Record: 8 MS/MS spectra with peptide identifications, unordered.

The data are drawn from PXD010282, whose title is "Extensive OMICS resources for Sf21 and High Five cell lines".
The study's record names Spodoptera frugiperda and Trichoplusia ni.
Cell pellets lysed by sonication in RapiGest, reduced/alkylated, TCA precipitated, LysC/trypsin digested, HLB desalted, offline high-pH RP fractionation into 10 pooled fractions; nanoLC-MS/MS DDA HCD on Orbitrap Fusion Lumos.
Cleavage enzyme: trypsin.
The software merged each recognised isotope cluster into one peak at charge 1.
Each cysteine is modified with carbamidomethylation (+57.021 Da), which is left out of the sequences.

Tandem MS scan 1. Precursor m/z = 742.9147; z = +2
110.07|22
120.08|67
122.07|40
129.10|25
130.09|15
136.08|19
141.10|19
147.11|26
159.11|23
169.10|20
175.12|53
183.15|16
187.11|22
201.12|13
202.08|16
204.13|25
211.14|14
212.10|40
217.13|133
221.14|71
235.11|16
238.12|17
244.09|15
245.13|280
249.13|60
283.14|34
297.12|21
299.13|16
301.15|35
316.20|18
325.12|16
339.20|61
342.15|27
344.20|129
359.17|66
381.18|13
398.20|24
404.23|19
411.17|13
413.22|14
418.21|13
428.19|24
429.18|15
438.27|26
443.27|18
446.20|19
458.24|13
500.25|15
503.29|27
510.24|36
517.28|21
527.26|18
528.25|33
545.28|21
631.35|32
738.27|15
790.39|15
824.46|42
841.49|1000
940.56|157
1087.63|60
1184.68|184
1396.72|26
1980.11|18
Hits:
#1 VSNPFVPLQVQTR, 99%
Calculated monoisotopic mass: 1483.8147 Da; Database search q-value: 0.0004; Species: Spodoptera frugiperda; Order taken from the database: V1-S2, P7-L8, Q11-T12
Identified fragments: 120.08 imm. F, 159.11 a2, 169.10 b2-H2O, 175.12 y1, 183.15 internal PL-CO, 187.11 b2, 202.08 internal SN, 211.14 internal PL, 212.10 internal NP, 217.13 internal PF-CO, 245.13 internal PF, 283.14 b3-H2O, 299.13 internal SNP, 301.15 b3, 339.20 internal PLQ, 344.20 internal PFV, 359.17 internal NPF, 381.18 b4-NH3, 398.20 b4, 404.23 y3, 438.27 internal VPLQ, 446.20 internal SNPF, 458.24 internal NPFV, 503.29 y4, 527.26 b5-H2O, 528.25 b5-NH3, 631.35 y5, 824.46 y7-NH3, 841.49 y7, 940.56 y8, 1087.63 y9, 1184.68 y10

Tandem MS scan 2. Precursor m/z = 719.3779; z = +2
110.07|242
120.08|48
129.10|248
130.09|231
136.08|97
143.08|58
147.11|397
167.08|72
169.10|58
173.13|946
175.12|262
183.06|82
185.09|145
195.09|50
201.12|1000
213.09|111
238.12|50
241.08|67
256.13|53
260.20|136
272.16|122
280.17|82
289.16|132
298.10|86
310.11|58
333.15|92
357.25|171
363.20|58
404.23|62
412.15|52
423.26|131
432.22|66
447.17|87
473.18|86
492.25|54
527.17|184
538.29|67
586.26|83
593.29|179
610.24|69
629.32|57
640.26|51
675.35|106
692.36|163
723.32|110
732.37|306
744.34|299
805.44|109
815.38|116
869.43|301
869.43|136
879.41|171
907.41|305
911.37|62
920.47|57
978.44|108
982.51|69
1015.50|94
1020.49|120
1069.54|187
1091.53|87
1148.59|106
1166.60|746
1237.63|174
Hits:
#1 SLAPSIHGHDYIK, 99%
Calculated monoisotopic mass: 1436.7412 Da; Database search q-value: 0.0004; Order taken from the database: S1-L2
Identified fragments: 110.07 imm. H, 129.10 y1-H2O, 130.09 y1-NH3, 136.08 imm. Y, 147.11 y1, 167.08 internal PS-H2O, 169.10 internal AP, 173.13 a2, 185.09 internal PS, 195.09 internal HG, 201.12 b2, 238.12 internal APS-H2O, 256.13 internal APS, 260.20 y2, 272.16 b3, 310.11 internal GHD, 423.26 y3, 447.17 internal HGHD, 473.18 internal GHDY, 538.29 y4, 629.32 internal PSIHGH, 675.35 y5, 732.37 y6, 869.43 y7, 982.51 y8, 1015.50 b10, 1069.54 y9, 1148.59 y10-H2O, 1166.60 y10, 1237.63 y11

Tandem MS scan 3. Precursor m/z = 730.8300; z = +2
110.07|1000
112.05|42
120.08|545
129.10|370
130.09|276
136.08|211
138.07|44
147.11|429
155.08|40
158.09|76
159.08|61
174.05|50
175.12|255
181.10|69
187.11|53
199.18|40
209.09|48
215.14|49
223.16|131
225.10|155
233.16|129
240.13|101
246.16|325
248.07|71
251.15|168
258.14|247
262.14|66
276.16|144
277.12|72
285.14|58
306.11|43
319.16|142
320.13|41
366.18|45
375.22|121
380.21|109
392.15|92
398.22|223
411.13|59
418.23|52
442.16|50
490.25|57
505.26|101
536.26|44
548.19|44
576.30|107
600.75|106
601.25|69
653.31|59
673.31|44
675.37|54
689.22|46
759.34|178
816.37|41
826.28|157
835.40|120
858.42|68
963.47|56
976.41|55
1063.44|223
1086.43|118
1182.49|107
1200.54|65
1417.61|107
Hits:
#1 FLHSCYYDVEK, 99%
Calculated monoisotopic mass: 1459.6442 Da; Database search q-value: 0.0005; Species: Spodoptera frugiperda; Order taken from the database: F1-L2
Identified fragments: 110.07 imm. H, 120.08 imm. F, 129.10 y1-H2O, 130.09 y1-NH3, 136.08 imm. Y, 147.11 y1, 223.16 internal LH-CO, 225.10 internal HS, 233.16 a2, 248.07 internal SC, 251.15 internal LH, 258.14 y2-H2O, 276.16 y2, 375.22 y3, 380.21 b3-H2O, 398.22 b3, 411.13 internal SCY, 442.16 internal YYD, 490.25 y4, 548.19 internal HSCY, 600.75 y9(2+), 653.31 y5, 816.37 y6, 976.41 y7, 1063.44 y8, 1086.43 b8, 1182.49 y9-H2O

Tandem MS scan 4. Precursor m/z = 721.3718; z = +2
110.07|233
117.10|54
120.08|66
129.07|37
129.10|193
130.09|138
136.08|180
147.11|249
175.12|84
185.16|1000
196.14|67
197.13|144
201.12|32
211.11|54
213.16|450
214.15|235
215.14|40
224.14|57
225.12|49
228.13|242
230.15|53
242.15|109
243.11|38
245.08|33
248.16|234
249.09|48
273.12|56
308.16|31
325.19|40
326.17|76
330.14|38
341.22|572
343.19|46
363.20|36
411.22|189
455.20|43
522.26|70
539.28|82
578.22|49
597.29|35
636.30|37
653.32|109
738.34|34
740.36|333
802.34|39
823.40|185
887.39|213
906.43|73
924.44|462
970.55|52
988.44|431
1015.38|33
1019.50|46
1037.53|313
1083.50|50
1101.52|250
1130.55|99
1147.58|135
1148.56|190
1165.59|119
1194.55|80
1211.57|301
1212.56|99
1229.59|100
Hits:
#1 IVQLTM(ox)SNQYTK, 99%
Calculated monoisotopic mass: 1440.7283 Da; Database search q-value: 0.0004; Order taken from the database: I1-V2
Identified fragments: 129.10 y1-H2O, 130.09 y1-NH3, 136.08 imm. Y, 147.11 y1, 185.16 a2, 197.13 internal LT-H2O, 213.16 b2, 214.15 internal QL-CO, 215.14 internal LT, 228.13 internal VQ, 230.15 y2-H2O, 242.15 internal QL, 243.11 internal NQ, 248.16 y2, 249.09 internal TM(ox), 325.19 internal QLT-H2O, 330.14 internal SNQ, 341.22 b3, 343.19 internal QLT, 411.22 y3, 522.26 y4-NH3, 539.28 y4, 636.30 y5-NH3, 653.32 y5, 740.36 y6, 823.40 y7-CH4SO, 887.39 y7, 924.44 y8-CH4SO, 988.44 y8, 1037.53 y9-CH4SO, 1083.50 y9-H2O, 1101.52 y9, 1165.59 y10-CH4SO, 1211.57 y10-H2O, 1212.56 y10-NH3, 1229.59 y10

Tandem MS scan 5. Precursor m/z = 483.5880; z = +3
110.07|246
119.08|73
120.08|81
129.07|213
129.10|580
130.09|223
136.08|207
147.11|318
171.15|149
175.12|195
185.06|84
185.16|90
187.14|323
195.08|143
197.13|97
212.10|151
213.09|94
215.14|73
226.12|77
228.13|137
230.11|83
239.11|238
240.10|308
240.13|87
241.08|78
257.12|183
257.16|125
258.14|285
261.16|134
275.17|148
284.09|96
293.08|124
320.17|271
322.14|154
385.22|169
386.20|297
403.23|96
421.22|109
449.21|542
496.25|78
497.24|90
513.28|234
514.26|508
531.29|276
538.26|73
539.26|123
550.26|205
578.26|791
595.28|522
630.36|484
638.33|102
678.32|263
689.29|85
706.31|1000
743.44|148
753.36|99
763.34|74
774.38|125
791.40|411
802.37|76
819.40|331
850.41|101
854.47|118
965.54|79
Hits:
#1 RYEEQLVQQQK, 99%
Calculated monoisotopic mass: 1447.7419 Da; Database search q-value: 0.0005; Order taken from the database: R1-Y2
Identified fragments: 129.10 y1-H2O, 130.09 y1-NH3, 136.08 imm. Y, 147.11 y1, 228.13 internal VQ, 257.12 internal QQ, 257.16 y2-H2O, 258.14 y2-NH3, 275.17 y2, 320.17 b2, 385.22 y3-H2O, 386.20 y3-NH3, 403.23 y3, 421.22 a3, 449.21 b3, 513.28 y4-H2O, 514.26 y4-NH3, 531.29 y4, 550.26 a4, 578.26 b4, 630.36 y5, 678.32 a5, 689.29 b5-NH3, 706.31 b5, 743.44 y6, 791.40 a6, 802.37 b6-NH3, 819.40 b6, 854.47 y7-NH3

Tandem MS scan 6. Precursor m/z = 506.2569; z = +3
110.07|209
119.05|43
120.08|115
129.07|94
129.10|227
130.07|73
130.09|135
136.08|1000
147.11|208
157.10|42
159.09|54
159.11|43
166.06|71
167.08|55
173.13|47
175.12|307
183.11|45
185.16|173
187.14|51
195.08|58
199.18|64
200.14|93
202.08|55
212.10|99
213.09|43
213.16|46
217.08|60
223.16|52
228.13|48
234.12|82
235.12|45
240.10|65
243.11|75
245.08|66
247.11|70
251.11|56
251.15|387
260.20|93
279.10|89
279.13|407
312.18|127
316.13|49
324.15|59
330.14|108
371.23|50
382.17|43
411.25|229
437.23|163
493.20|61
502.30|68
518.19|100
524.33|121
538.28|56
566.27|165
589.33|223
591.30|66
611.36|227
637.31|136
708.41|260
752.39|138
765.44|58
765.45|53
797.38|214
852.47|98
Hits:
#1 LHWEAQYSNQIK, 99%
Calculated monoisotopic mass: 1515.7470 Da; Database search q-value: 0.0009; Species: Spodoptera frugiperda; Order taken from the database: L1-H2, N9-Q10
Identified fragments: 110.07 imm. H, 129.10 y1-H2O, 130.09 y1-NH3, 136.08 imm. Y, 147.11 y1, 159.09 imm. W, 223.16 a2, 251.15 b2, 260.20 y2, 330.14 internal SNQ, 371.23 y3-NH3, 437.23 b3, 493.20 internal QYSN, 502.30 y4, 538.28 a4, 566.27 b4, 589.33 y5, 637.31 b5, 752.39 y6

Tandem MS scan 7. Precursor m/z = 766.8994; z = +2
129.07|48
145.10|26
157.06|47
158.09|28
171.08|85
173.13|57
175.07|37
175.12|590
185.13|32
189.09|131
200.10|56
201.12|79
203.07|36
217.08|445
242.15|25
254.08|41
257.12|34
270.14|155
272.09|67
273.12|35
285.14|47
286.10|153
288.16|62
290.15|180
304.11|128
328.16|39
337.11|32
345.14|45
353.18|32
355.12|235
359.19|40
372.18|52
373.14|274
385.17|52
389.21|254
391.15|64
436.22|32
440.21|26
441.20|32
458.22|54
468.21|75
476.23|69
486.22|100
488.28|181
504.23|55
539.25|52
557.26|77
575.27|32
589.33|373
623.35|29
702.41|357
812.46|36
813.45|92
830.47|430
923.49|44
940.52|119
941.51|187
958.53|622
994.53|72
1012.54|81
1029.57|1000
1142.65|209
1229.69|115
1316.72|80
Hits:
#1 TDSSLAQQLTVVDR, 99%
Calculated monoisotopic mass: 1531.7842 Da; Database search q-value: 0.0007; Order taken from the database: T1-D2
Identified fragments: 157.06 internal SS-H2O, 158.09 y1-NH3, 173.13 internal SL-CO, 175.07 internal SS, 175.12 y1, 185.13 internal LA, 189.09 a2, 200.10 internal AQ, 201.12 internal SL, 203.07 internal DS, 217.08 b2, 242.15 internal QL, 257.12 internal QQ, 270.14 internal SSL-H2O, 273.12 y2-NH3, 286.10 b3-H2O, 288.16 internal SSL, 290.15 y2, 304.11 b3, 328.16 internal AQQ, 359.19 internal SSLA, 372.18 y3-NH3, 373.14 b4-H2O, 389.21 y3, 391.15 b4, 476.23 a5, 486.22 b5-H2O, 488.28 y4, 504.23 b5, 557.26 b6-H2O, 575.27 b6, 589.33 y5, 702.41 y6, 812.46 y7-H2O, 830.47 y7, 940.52 y8-H2O, 941.51 y8-NH3, 958.53 y8, 1012.54 y9-NH3, 1029.57 y9, 1142.65 y10, 1229.69 y11, 1316.72 y12

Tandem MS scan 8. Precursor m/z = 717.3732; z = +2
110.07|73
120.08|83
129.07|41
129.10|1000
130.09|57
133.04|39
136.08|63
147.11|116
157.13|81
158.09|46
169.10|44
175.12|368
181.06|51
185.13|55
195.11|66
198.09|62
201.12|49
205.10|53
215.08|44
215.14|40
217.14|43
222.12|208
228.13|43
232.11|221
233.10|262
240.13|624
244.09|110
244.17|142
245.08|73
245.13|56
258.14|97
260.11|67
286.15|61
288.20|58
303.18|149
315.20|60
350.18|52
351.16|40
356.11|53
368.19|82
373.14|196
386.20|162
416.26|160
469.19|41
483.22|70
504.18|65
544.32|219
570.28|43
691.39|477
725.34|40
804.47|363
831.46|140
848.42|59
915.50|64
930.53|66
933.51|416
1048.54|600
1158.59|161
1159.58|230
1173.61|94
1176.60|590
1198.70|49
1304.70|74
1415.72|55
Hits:
#1 EKQDELFQLQR, 99%
Calculated monoisotopic mass: 1432.7310 Da; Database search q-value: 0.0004; Order taken from the database: none
Identified fragments: 120.08 imm. F, 158.09 y1-NH3, 175.12 y1, 240.13 b2-H2O, 244.09 internal QD, 245.08 internal DE, 258.14 b2, 286.15 y2-NH3, 303.18 y2, 368.19 b3-H2O, 373.14 internal QDE, 386.20 b3, 416.26 y3, 483.22 b4-H2O, 544.32 y4, 691.39 y5, 725.34 b6-H2O, 804.47 y6, 915.50 y7-H2O, 933.51 y7, 1048.54 y8, 1158.59 y9-H2O, 1159.58 y9-NH3, 1176.60 y9, 1304.70 y10